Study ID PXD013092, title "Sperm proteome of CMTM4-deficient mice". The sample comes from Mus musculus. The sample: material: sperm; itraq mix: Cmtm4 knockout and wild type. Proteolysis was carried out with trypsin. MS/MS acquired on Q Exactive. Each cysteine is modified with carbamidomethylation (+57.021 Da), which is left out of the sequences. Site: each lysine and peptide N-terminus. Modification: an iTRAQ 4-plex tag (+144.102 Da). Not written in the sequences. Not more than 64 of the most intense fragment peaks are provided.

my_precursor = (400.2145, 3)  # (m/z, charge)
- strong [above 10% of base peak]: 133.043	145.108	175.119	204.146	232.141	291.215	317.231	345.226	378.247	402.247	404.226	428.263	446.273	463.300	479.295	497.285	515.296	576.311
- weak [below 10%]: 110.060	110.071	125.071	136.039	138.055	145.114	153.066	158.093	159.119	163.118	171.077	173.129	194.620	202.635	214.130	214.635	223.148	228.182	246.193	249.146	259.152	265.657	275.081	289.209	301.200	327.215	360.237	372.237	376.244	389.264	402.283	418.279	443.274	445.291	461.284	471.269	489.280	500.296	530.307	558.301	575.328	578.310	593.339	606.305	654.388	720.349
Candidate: SLTCNTSK (99%)
Cleavages seen: 7 of 7
Neutral mass: 1197.622 Da
Order taken from the database: none
Peak identities:
m/z 133.043: imm. C(cam)
m/z 145.108: intact tag
m/z 204.146: a1
m/z 232.141: b1
m/z 275.081: internal-CN
m/z 291.215: y1
m/z 317.231: a2
m/z 327.215: b2-H2O
m/z 345.226: b2
m/z 360.237: y2-H2O
m/z 378.247: y2
m/z 418.279: a3
m/z 428.263: b3-H2O
m/z 446.273: b3
m/z 461.284: y3-H2O
m/z 479.295: y3
m/z 575.328: y4-H2O
m/z 576.311: y4-NH3
m/z 578.310: a4
m/z 593.339: y4
m/z 606.305: b4
m/z 720.349: b5